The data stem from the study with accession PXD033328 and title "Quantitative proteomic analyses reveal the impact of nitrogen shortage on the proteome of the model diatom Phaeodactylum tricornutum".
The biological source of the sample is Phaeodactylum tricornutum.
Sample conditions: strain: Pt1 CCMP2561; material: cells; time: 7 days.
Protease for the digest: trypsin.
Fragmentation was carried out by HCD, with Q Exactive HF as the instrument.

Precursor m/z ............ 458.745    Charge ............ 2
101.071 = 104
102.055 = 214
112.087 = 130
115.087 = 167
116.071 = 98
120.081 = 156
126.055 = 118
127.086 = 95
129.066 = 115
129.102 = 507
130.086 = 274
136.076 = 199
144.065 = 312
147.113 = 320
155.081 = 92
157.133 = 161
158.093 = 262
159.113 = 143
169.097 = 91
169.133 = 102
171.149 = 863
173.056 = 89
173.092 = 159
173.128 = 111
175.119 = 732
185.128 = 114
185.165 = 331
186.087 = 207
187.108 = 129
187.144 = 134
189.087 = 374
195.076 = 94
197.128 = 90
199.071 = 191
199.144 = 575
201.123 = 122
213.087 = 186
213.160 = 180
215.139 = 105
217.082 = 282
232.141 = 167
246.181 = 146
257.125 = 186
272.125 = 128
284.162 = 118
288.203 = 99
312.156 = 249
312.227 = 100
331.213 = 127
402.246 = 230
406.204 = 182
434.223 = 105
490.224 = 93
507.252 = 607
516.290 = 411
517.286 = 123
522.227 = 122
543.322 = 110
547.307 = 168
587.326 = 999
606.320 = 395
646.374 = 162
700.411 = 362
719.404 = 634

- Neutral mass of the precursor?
  By the relation M = (m/z − 1.00728) × 2, M is 915.475 Da.

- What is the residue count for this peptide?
  9 amino acid residues.

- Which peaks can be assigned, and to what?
  y1 +R = 175.12, y2 +G = 232.14, y3 +V = 331.21, y4 +A = 402.25, y5 +N = 516.29, y6 +A = 587.33, y7 +I = 700.41, b2 +DT = 217.08, y1-17 = 158.09, b2-18 = 199.07, b3-18 = 312.16, a2 = 189.09, internal ANA = 257.13, imm(R-17) = 112.09

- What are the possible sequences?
  DTIANAVGR, probability 99%
Likely interfering peptide: VVLVTGSSR (2+, m/z 459.27): b2 = 199.14, b3 = 312.23, y4 = 406.20, y5 = 507.25, y6 = 606.32, y7 = 719.40